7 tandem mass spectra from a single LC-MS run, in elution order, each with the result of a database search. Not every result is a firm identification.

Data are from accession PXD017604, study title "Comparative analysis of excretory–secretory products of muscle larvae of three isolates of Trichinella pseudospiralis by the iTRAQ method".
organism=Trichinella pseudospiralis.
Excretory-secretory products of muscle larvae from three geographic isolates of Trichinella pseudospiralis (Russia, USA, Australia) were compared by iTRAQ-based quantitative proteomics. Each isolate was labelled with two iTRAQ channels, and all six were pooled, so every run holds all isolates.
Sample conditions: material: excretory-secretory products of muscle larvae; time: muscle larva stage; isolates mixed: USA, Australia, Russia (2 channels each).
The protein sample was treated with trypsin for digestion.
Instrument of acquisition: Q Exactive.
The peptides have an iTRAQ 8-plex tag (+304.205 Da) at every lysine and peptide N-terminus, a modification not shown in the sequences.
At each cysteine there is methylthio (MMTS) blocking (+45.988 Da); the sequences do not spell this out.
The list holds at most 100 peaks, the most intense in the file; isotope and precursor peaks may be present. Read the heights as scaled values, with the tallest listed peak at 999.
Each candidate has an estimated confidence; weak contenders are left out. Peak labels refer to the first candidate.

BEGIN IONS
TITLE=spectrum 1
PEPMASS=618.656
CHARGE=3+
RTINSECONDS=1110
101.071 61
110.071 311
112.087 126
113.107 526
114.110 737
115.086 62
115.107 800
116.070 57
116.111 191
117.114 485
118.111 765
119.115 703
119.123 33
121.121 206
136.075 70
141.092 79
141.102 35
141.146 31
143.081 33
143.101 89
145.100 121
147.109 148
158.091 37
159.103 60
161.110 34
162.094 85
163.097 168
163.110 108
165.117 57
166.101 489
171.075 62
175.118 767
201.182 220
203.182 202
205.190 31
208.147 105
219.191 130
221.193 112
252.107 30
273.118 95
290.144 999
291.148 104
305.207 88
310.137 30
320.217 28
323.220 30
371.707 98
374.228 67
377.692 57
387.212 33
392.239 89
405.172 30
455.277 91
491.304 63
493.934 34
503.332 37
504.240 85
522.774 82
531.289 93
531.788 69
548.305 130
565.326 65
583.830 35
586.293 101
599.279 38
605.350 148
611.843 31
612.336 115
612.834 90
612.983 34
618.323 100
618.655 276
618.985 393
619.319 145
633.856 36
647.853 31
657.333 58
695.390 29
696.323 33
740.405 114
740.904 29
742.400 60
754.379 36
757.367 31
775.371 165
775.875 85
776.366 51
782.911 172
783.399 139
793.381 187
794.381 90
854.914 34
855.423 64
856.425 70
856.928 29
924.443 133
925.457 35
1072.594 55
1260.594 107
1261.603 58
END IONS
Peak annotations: 175.118 y1 +R, 290.144 y2 +D, 405.172 y3 +N(deam), 599.279 y5 +PP, 696.323 y6 +P, 793.381 y7 +P, 392.239 b1 +S, 491.304 b2 +V, 605.350 b3 +N, 742.400 b4 +H, 371.707 b4++, 531.289 b6++ +YR, 782.911 b11++, 158.091 y1-NH3, 273.118 y2-NH3, 775.371 y7-H2O, 522.774 b6-NH3++, 612.983 precursor-NH3+++, 618.655 precursor+++, 252.107 internal-NH, 310.137 internal-PPN(deam), 504.240 internal-PPPPN(deam), 110.071 imm H, 112.087 imm R-NH3, 136.075 imm Y, 305.207 whole tag, 113.107 tag reporter, 114.110 tag reporter, 115.107 tag reporter, 116.111 tag reporter, 117.114 tag reporter, 118.111 tag reporter, 119.115 tag reporter, 121.121 tag reporter, 291.148 y2 isotope, 531.788 b6++ isotope, 618.985 precursor+++ isotope, 619.319 precursor+++ 2nd isotope, 794.381 y7 isotope
Sequence: SVNHYRPPPPN(deam)DR
Reliability: 0.99

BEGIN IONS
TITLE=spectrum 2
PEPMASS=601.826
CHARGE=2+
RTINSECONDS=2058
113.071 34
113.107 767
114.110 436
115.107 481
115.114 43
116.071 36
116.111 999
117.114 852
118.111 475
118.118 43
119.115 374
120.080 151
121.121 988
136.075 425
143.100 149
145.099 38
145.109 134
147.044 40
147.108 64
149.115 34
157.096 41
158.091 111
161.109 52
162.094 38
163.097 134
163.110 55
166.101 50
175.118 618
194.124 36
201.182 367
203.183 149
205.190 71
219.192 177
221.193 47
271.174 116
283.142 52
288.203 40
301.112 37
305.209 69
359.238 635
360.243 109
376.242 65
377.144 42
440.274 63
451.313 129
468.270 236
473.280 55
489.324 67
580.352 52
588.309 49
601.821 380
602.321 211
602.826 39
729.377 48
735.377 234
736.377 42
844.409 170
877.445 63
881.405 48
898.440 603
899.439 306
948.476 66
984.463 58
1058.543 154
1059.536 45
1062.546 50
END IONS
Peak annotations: 175.118 y1 +R, 288.203 y2 +I, 359.238 y3 +A, 588.309 y5 +NN(deam), 735.377 y6 +F, 468.270 b1 +Y, 729.377 b3 +FN, 844.409 b4 +N(deam), 158.091 y1-NH3, 271.174 y2-NH3, 440.274 a1, 601.821 precursor++, 301.112 internal-NN(deam)A, 377.144 internal-FNN(deam), 136.075 imm Y, 305.209 whole tag, 113.107 tag reporter, 114.110 tag reporter, 115.107 tag reporter, 115.114 tag reporter, 116.111 tag reporter, 117.114 tag reporter, 118.111 tag reporter, 118.118 tag reporter, 119.115 tag reporter, 121.121 tag reporter, 360.243 y3 isotope, 602.321 precursor++ isotope, 602.826 precursor++ 2nd isotope, 736.377 y6 isotope
Sequence: YFNN(deam)AIR
Reliability: 0.95

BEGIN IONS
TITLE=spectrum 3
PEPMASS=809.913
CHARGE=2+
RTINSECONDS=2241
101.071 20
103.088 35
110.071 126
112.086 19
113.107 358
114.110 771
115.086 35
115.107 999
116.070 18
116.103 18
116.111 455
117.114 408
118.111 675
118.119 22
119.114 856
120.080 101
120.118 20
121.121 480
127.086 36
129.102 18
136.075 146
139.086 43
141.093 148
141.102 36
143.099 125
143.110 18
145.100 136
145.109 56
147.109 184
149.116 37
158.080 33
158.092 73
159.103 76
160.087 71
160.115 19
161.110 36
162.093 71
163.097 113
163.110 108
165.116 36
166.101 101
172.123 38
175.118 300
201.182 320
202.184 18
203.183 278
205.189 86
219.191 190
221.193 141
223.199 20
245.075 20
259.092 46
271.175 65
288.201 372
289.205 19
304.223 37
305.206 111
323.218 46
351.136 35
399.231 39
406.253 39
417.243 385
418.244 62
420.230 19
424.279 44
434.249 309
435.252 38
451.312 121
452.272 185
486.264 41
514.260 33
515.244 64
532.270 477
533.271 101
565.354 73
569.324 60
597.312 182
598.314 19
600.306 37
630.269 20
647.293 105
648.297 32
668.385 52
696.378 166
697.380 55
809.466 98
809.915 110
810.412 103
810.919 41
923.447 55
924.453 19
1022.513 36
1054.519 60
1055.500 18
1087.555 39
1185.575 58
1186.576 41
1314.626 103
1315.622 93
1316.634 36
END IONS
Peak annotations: 175.118 y1 +R, 288.201 y2 +I, 417.243 y3 +E, 532.270 y4 +N(deam), 647.293 y5 +N(deam), 923.447 y7 +IY, 1022.513 y8 +V, 1185.575 y9 +Y, 434.249 b1 +E, 597.312 b2 +Y, 696.378 b3 +V, 1087.555 b6 +IYN(deam), 158.092 y1-NH3, 271.175 y2-NH3, 399.231 y3-H2O, 514.260 y4-H2O, 515.244 y4-NH3, 630.269 y5-NH3, 1314.626 b8-NH3, 406.253 a1, 569.324 a2, 668.385 a3, 809.915 precursor++, 245.075 internal-N(deam)E, 112.086 imm R-NH3, 136.075 imm Y, 113.107 tag reporter, 114.110 tag reporter, 115.107 tag reporter, 116.103 tag reporter, 116.111 tag reporter, 117.114 tag reporter, 118.111 tag reporter, 118.119 tag reporter, 119.114 tag reporter, 120.118 tag reporter, 121.121 tag reporter, 289.205 y2 isotope, 418.244 y3 isotope, 435.252 b1 isotope, 533.271 y4 isotope, 598.314 b2 isotope, 648.297 y5 isotope, 697.380 b3 isotope, 810.412 precursor++ isotope, 810.919 precursor++ 2nd isotope, 924.453 y7 isotope, 1186.576 y9 isotope, 1315.622 b8-NH3 isotope, 1316.634 b8-NH3 2nd isotope
Sequence: EYVIYN(deam)N(deam)EIR
Reliability: 0.99

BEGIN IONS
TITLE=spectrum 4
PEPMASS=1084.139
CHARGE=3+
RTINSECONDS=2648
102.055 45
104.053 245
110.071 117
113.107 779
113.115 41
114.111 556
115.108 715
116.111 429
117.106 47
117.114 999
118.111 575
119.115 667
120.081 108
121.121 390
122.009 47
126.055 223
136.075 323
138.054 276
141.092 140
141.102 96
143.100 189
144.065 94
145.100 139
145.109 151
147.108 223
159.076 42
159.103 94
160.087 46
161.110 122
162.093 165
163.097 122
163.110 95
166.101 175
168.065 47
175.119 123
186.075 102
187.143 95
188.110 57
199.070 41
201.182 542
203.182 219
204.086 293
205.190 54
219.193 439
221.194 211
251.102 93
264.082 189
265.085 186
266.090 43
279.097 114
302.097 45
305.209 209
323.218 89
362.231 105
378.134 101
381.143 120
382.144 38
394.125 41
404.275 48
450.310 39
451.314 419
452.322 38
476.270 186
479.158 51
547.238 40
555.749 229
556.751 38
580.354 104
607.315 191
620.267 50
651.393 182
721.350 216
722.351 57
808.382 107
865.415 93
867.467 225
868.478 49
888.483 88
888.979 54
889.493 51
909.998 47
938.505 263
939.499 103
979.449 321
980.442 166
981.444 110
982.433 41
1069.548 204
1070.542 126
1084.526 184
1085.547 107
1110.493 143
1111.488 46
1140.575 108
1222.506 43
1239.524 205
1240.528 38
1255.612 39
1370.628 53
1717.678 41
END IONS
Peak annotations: 451.314 y1 +K, 580.354 y2 +E, 651.393 y3 +A, 867.467 y5 +SE, 938.505 y6 +A, 1069.548 y7 +M, 1140.575 y8 +A, 362.231 b1 +G, 476.270 b2 +N, 607.315 b3 +M, 721.350 b4 +N, 808.382 b5 +S, 865.415 b6 +G, 979.449 b7 +N, 1110.493 b8 +M, 1239.524 b9 +E, 1717.678 b13, 1222.506 b9-NH3, 479.158 internal-CTLD, 102.055 imm E, 104.053 imm M, 136.075 imm Y, 305.209 whole tag, 113.107 tag reporter, 113.115 tag reporter, 114.111 tag reporter, 115.108 tag reporter, 116.111 tag reporter, 117.106 tag reporter, 117.114 tag reporter, 118.111 tag reporter, 119.115 tag reporter, 121.121 tag reporter, 452.322 y1 isotope, 722.351 b4 isotope, 868.478 y5 isotope, 1111.488 b8 isotope, 1240.528 b9 isotope
Sequence: GNMNSGNMECTLDYDNAMASEAEK at M+1
Reliability: 0.60
Also possible: GNMNSGNMECTLDYDN(deam)AMASEAEK - 0.35

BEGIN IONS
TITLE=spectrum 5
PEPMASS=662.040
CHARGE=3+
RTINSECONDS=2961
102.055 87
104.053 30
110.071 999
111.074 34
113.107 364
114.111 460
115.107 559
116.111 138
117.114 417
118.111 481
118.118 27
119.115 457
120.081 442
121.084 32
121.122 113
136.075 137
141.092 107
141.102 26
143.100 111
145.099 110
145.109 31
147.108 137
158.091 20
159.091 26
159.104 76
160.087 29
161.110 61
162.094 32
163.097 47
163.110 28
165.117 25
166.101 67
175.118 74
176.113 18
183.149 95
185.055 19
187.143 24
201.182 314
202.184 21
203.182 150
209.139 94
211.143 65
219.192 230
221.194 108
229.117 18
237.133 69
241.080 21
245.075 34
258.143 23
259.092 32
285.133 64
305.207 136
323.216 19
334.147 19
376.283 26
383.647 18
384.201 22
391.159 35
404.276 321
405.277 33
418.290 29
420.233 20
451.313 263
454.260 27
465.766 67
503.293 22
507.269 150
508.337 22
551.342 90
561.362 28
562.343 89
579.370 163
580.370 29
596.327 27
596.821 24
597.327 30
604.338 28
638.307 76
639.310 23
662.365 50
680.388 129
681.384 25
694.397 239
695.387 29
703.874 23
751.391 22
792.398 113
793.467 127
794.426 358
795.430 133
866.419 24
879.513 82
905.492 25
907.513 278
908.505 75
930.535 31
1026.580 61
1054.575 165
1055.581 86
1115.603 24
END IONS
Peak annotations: 451.313 y1 +K, 579.370 y2 +Q, 694.397 y3 +N(deam), 793.467 y4 +V, 930.535 y5 +H, 465.766 y5++, 404.276 b1 +V, 551.342 b2 +F, 680.388 b3 +E, 794.426 b4 +N, 907.513 b5 +L, 1054.575 b6 +F, 596.327 b7++ +H, 561.362 y2-H2O, 562.343 y2-NH3, 376.283 a1, 879.513 a5, 1026.580 a6, 209.139 internal-HV-CO, 237.133 internal-HV, 285.133 internal-FH, 384.201 internal-FHV, 391.159 internal-FEN, 102.055 imm E, 110.071 imm H, 305.207 whole tag, 113.107 tag reporter, 114.111 tag reporter, 115.107 tag reporter, 116.111 tag reporter, 117.114 tag reporter, 118.111 tag reporter, 118.118 tag reporter, 119.115 tag reporter, 121.122 tag reporter, 111.074 imm H isotope, 405.277 b1 isotope, 580.370 y2 isotope, 795.430 b4 isotope, 1055.581 b6 isotope
Sequence: VFENLFHVN(deam)QK
Reliability: 0.99

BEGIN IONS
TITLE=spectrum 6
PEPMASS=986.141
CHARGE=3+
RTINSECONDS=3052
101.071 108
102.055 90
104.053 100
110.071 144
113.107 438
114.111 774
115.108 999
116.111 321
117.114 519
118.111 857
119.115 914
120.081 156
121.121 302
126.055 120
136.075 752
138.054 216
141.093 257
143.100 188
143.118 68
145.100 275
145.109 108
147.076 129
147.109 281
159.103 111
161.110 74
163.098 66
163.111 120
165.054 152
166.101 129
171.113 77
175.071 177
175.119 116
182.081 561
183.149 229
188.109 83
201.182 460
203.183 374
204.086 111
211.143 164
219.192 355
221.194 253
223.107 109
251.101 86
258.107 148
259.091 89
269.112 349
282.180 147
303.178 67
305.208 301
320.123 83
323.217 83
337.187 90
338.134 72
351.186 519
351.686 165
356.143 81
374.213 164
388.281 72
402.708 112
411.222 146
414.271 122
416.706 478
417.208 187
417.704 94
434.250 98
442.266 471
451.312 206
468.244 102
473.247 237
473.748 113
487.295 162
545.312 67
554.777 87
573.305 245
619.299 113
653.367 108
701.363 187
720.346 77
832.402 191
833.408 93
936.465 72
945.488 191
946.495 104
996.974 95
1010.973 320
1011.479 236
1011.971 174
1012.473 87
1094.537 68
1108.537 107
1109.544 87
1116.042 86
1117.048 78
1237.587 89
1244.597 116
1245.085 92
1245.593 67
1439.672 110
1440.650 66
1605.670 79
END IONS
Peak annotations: 182.081 y1 +Y, 269.112 y2 +S, 356.143 y3 +S, 936.465 y9, 442.266 b1 +H, 573.305 b2 +M, 701.363 b3 +Q, 351.186 b3++, 832.402 b4 +M, 416.706 b4++, 945.488 b5 +L, 473.247 b5++, 1108.537 b6 +Y, 554.777 b6++, 1237.587 b7 +E, 619.299 b7++, 1439.672 b9 +SD, 1010.973 b11++ +CK, 1116.042 b13++ +PL, 1244.597 b16++ +AEG, 251.101 y2-H2O, 338.134 y3-H2O, 414.271 a1, 545.312 a2, 143.118 internal-GL-CO, 147.076 internal-SS-CO, 171.113 internal-GL, 175.071 internal-SS, 183.149 internal-PL-CO, 211.143 internal-PL, 258.107 internal-AEG, 282.180 internal-PLA, 411.222 internal-PLAE, 468.244 internal-PLAEG, 101.071 imm Q, 102.055 imm E, 104.053 imm M, 110.071 imm H, 136.075 imm Y, 305.208 whole tag, 113.107 tag reporter, 114.111 tag reporter, 115.108 tag reporter, 116.111 tag reporter, 117.114 tag reporter, 118.111 tag reporter, 119.115 tag reporter, 121.121 tag reporter, 351.686 b3++ isotope, 417.208 b4++ isotope, 473.748 b5++ isotope, 833.408 b4 isotope, 946.495 b5 isotope, 1011.479 b11++ isotope, 1109.544 b6 isotope
Sequence: HMQMLYESDCKPLAEGLSSY
Reliability: 0.99

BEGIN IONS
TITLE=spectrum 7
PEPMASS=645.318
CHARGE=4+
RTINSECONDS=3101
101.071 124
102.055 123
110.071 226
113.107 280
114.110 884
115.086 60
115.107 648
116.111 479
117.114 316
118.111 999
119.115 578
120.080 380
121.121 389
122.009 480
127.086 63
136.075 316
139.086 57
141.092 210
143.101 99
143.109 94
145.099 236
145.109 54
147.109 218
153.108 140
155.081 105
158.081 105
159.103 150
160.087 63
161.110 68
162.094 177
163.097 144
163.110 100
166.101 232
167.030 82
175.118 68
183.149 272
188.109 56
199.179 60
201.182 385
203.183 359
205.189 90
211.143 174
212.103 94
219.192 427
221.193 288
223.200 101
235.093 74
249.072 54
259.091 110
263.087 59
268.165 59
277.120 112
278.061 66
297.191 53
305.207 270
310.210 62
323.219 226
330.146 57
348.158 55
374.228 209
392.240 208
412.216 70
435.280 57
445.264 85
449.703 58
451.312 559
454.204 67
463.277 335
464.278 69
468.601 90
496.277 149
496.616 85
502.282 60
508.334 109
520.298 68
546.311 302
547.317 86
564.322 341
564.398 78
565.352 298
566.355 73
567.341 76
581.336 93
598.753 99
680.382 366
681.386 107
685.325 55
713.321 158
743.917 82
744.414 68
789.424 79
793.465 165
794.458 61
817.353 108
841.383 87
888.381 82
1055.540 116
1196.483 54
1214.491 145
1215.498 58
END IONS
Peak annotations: 451.312 y1 +K, 565.352 y2 +N, 680.382 y3 +N(deam), 793.465 y4 +I, 1055.540 y6 +CL, 392.240 b1 +S, 463.277 b2 +A, 564.322 b3 +T, 713.321 b4 +C, 841.383 b5 +Q, 1214.491 b10, 445.264 b2-H2O, 546.311 b3-H2O, 1196.483 b10-H2O, 435.280 a2, 685.325 a4, 212.103 internal-GGP, 268.165 internal-GPL, 310.210 internal-PLV, 101.071 imm Q, 305.207 whole tag, 113.107 tag reporter, 114.110 tag reporter, 115.107 tag reporter, 116.111 tag reporter, 117.114 tag reporter, 118.111 tag reporter, 119.115 tag reporter, 121.121 tag reporter, 464.278 b2 isotope, 547.317 b3-H2O isotope, 566.355 y2 isotope, 681.386 y3 isotope, 1215.498 b10 isotope
Sequence: SATCQGDSGGPLVCLIN(deam)NK
Reliability: 0.98